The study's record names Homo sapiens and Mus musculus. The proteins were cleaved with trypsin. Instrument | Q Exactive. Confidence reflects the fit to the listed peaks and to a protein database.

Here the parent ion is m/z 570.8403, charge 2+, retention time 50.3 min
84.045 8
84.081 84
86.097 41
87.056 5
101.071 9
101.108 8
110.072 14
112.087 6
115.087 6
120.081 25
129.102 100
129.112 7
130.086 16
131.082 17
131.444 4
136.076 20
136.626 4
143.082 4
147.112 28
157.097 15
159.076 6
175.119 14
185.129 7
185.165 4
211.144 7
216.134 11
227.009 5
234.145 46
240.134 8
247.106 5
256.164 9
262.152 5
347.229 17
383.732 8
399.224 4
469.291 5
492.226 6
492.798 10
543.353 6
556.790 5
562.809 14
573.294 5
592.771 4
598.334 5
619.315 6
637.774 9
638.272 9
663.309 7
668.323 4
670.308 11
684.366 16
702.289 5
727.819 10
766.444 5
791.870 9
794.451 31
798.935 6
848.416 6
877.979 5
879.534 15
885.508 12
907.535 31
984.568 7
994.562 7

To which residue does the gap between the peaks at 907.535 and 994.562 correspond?
Here the gap is 87.027, a match for serine (S) with its residue mass of 87.032.

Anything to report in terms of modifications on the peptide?
No, none.

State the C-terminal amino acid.
K (lysine).

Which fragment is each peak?
| m/z | ion |
|---|---|
| 147.112 | y1 +K |
| 234.145 | y2 +S |
| 347.229 | y3 +L |
| 543.353 | y5 +PV |
| 885.508 | y8 +GRE |
| 984.568 | y9 +V |
| 492.798 | y9 2+ |
| 157.097 | b2 +GV |
| 256.164 | b3 +V |
| 469.291 | b5 +GR |
| 598.334 | b6 +E |
| 794.451 | b8 +PV |
| 907.535 | b9 +L |
| 994.562 | b10 +S |
| 130.086 | y1-NH3 |
| 216.134 | y2-H2O |
| 129.102 | a2 |
| 84.045 | immonium E-H2O |
| 84.081 | immonium K-NH3 |
| 86.097 | immonium L/I |
| 101.108 | immonium K |
| 112.087 | immonium R-NH3 |

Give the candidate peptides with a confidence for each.
  GVVGREPVLSK - 0.99

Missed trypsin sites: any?
Cleavage did not occur after R5; the total is 1.

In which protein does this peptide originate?
Polymerase delta-interacting protein 2 (POLDIP2, Q9Y2S7, Homo sapiens), residues 300 to 310; the same sequence is also encoded elsewhere (other genes: 1).

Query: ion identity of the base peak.
Assignment for m/z 129.102: a2, i.e. the first 2 residues (GV), charge 1+, minus CO.

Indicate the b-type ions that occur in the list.
b2, b3, b5, b6, b8, b9 and b10.